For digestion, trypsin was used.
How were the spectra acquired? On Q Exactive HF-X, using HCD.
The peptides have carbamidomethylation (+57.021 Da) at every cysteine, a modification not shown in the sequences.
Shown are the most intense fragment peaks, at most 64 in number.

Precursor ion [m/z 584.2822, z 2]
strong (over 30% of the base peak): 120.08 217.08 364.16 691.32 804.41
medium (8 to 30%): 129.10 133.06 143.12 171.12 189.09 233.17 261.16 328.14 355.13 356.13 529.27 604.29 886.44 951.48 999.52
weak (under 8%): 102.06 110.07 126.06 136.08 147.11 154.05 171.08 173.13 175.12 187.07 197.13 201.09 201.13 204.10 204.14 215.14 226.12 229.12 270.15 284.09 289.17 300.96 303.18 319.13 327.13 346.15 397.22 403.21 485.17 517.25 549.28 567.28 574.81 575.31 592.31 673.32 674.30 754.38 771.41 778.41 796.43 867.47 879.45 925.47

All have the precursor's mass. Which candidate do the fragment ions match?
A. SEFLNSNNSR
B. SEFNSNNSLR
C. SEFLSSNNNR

SEFLSSNNNR, labeled C. Counting the matched b and y ions gives 6 for A, 5 for B and 10 for C.

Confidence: near certain, 99%
Peak identities: 175.12 (y1), 289.17 (y2), 403.21 (y3), 517.25 (y4), 604.29 (y5), 691.32 (y6), 804.41 (y7), 951.48 (y8), 217.08 (b2), 364.16 (b3), 673.32 (y6-H2O), 674.30 (y6-NH3), 346.15 (b3-H2O), 189.09 (a2), 173.13 (int LS-CO), 201.13 (int LS), 233.17 (int FL-CO), 261.16 (int FL), 102.06 (Imm-E), 120.08 (Imm-F)